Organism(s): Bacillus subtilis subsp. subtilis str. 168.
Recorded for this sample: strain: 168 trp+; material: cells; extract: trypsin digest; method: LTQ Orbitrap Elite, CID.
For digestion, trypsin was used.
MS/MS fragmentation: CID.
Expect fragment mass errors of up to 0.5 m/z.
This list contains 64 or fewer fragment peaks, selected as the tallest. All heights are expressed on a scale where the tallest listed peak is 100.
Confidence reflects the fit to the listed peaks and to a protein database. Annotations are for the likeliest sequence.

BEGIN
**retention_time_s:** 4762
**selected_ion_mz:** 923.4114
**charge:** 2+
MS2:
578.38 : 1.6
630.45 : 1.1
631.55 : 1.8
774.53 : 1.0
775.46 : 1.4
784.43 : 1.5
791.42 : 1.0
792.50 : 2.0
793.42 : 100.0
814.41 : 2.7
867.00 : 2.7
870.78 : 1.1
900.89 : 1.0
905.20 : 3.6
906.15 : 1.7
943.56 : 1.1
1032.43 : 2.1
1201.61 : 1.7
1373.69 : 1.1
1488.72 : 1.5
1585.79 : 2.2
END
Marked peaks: 793.42 (y14++); 814.41 (y7); 867.00 (y15++); 1032.43 (b9); 1585.79 (y14)
Proposed peptides:
1. IFPN(+0.98)GDEEEPNEEGLR (0.98)
Precursor mass error: +1.0 ppm
Matched intensity: 82%
Cleavages seen: 3 of 15
From protein: Aryl-phospho-beta-D-glucosidase BglH (bglH, P40740)
Location: 92-107
Species: Bacillus subtilis
Order taken from the database: P3-E9, P10-R16